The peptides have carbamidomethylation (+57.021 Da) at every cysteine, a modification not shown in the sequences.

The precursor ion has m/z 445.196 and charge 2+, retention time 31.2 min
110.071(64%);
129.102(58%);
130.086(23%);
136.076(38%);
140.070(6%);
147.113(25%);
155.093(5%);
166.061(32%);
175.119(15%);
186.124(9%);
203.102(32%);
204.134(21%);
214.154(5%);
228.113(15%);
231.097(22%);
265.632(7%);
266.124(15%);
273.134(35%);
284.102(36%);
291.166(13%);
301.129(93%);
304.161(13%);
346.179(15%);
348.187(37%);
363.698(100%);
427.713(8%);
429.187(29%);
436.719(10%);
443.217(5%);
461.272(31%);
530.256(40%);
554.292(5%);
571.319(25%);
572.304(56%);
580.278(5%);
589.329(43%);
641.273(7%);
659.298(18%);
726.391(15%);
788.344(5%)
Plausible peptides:
1. TEEPEER (90%)
Modifications: none | Share of listed intensity explained: 15% | Cleavages seen: 5 of 6 | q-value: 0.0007 | From protein: Adipocyte enhancer-binding protein 1 (Aebp1, Q640N1) | Order taken from the database: P4-E5
Ion assignments:
| m/z | ion |
|---|---|
| 175.12 | y1 |
| 304.16 | y2 |
| 530.26 | y4 |
| 265.63 | y4²⁺ |
| 659.30 | y5 |
| 788.34 | y6 |
| 231.10 | b2 |
| 203.10 | a2 |
Likely interfering peptide: YHQIGSGK (2+, m/z 445.23): y1 147.11, y2 204.13, y3 291.17, b2 301.13, y4 348.19, b3 429.19, y5 461.27, y6 589.33, y7 726.39

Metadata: The sample is from Mus musculus. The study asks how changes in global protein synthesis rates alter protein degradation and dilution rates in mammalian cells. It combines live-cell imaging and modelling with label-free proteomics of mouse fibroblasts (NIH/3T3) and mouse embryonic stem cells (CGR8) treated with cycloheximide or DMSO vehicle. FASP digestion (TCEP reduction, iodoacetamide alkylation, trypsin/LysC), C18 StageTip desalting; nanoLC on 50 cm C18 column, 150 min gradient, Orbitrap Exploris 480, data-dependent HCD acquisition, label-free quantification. The peptides result from digestion with trypsin. Acquisition details: instrument Orbitrap Exploris 480, fragmentation HCD.